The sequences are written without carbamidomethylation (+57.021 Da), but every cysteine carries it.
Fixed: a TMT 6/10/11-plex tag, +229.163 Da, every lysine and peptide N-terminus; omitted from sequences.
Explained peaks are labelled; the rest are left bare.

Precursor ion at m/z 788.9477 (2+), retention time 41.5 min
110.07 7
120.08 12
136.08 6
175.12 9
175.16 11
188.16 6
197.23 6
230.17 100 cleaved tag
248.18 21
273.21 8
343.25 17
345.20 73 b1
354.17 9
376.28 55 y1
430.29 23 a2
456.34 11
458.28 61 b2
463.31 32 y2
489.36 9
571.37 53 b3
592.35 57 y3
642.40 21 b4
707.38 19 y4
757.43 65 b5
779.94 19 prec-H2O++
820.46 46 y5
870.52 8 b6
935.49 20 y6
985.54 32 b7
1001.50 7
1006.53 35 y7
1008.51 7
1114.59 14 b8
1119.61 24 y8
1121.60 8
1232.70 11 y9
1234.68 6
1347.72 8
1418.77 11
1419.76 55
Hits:
* DIIADLDESK (confidence 0.99)
Modifications: only the fixed ones
Elemental formula: C63[13C]8H119N13[15N]2O24
Calculated mass: 1575.8761 Da
Precursor mass error: +3.0 ppm
Share of listed intensity explained: 77%
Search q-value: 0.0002
Stretches of unproven order: none

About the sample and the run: The sample was prepared from Oceanidesulfovibrio marinus. Conditions of this sample: run type: fraction series; strain: CS1; material: cells. The protein sample was treated with trypsin for digestion. The mass spectrometer used was Q Exactive Plus, with HCD as the fragmentation method.